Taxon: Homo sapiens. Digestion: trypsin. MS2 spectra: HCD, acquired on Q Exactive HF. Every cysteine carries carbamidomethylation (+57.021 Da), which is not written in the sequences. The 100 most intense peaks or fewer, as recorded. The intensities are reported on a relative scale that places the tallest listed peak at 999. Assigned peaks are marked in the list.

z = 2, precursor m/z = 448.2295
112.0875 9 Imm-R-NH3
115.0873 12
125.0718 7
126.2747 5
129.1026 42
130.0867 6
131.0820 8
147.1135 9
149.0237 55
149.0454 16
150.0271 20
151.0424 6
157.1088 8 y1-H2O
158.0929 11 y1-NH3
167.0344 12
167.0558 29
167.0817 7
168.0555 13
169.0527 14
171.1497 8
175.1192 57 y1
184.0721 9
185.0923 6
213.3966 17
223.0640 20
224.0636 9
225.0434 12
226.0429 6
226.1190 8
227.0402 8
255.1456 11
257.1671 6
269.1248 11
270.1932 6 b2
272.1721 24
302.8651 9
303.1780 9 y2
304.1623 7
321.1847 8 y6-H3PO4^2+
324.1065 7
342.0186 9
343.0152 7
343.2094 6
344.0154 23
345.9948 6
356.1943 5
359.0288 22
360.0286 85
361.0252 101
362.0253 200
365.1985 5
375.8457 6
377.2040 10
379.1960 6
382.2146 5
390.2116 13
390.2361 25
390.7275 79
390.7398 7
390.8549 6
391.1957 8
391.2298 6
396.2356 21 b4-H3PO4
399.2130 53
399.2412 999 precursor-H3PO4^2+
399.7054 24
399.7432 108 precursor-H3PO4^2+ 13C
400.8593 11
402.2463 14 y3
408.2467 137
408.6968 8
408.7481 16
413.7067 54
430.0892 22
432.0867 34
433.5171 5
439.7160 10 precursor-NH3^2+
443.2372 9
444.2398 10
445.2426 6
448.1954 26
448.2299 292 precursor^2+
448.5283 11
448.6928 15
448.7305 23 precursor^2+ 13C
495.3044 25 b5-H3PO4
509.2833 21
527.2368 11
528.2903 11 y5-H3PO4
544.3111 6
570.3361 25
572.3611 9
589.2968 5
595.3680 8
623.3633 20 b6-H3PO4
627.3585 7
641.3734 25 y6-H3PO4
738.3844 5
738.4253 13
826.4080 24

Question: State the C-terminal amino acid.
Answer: Arginine, i.e. R.

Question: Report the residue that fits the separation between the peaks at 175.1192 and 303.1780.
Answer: A residue mass of 128.0586, that of glutamine (Q), matches the observed gap of 128.0588.

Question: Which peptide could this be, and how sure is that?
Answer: RLGS[Phospho]VQR
Confidence: 99%
Also possible: none in contention